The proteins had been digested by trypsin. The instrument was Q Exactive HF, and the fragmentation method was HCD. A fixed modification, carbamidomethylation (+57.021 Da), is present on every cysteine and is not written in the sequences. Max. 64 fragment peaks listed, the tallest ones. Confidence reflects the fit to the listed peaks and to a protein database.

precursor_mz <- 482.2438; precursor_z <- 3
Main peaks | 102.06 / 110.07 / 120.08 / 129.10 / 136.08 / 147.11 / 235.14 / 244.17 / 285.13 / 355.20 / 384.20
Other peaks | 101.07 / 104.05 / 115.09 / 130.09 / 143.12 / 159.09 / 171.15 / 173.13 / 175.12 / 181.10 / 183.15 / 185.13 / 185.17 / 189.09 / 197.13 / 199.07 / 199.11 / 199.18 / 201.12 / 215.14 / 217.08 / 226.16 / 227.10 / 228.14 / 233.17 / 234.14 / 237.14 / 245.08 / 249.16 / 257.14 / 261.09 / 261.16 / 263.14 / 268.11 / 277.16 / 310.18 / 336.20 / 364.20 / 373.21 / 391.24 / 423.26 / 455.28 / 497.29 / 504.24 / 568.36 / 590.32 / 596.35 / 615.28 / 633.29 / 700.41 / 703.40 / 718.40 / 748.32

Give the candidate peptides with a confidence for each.
1) FHVVLTDEMEPK | 0.99

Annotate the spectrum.
244.17 y2
384.20 b3
120.08 immonium F
285.13 b2
129.10 y1-18
147.11 y1
355.20 y3-18
102.06 immonium E
110.07 immonium H
130.09 y1-17
226.16 y2-18
748.32 y6
504.24 y4
217.08 int. TD
104.05 immonium M
245.08 int. DE
633.29 y5
596.35 b5
199.11 int. EP-28
237.14 int. HV
257.14 a2
261.09 int. EM
197.13 int. LT-18
615.28 y5-18
199.07 int. TD-18
568.36 a5
336.20 int. HVV
215.14 int. LT
373.21 y3
189.09 int. TD-28
227.10 int. EP

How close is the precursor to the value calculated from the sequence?
+1.9 ppm, based on a calculated m/z of 482.2429.

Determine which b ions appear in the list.
b2, b3 and b5.